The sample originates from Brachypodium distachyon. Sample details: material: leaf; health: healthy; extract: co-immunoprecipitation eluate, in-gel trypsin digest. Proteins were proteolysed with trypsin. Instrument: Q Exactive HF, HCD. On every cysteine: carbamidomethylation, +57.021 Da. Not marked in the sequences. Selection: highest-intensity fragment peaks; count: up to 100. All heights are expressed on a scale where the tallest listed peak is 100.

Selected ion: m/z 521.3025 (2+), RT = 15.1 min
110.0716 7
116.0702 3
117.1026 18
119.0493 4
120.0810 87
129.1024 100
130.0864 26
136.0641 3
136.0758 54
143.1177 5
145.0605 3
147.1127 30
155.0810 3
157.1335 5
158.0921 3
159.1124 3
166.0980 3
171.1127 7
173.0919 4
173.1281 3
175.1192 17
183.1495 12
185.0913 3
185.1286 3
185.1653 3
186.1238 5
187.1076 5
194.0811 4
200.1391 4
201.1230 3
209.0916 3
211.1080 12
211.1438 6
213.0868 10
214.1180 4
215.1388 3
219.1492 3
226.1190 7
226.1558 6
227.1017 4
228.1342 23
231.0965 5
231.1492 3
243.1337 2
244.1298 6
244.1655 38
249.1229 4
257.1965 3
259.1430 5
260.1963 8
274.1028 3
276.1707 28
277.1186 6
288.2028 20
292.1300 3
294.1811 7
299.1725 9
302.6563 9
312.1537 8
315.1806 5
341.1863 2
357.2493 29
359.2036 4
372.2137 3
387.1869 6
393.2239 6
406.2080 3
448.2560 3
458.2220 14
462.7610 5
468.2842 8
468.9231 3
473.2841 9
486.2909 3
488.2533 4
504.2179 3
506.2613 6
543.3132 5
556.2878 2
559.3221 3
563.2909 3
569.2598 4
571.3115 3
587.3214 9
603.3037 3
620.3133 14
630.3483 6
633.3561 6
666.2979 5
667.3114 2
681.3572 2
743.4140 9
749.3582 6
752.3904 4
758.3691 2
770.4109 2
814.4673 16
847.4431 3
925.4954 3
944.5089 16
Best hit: VQALSDAIPK
ID confidence: 0.99
Molecular formula: C46H80N12O15
Calculated mass: 1040.5866 Da
Precursor error: +3.7 ppm
Bonds covered: 7 of 9
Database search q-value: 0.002
Protein: 4-alpha-glucanotransferase (LOC100845971, I1GRF8)
Position in protein: 328-337
Organism: Brachypodium distachyon
Order not fixed by the main ion series: V1-Q2, D6-A7
What each peak is:
147.1127 → y1
244.1655 → y2
357.2493 → y3
543.3132 → y5
630.3483 → y6
814.4673 → y8
228.1342 → b2
299.1725 → b3
129.1024 → y1-H2O
130.0864 → y1-NH3
226.1558 → y2-H2O
925.4954 → y9-NH3
462.7610 → y9-H2O++
211.1080 → b2-NH3
200.1391 → a2
274.1028 → int SDA
387.1869 → int ALSD
Further peaks fit a co-eluting peptide: FKTEVYDKKPDVFEPLK [z=4] - y2 260.1963, b2 276.1707, y4 486.2909, b4 506.2613, y5 633.3561, y8 944.5089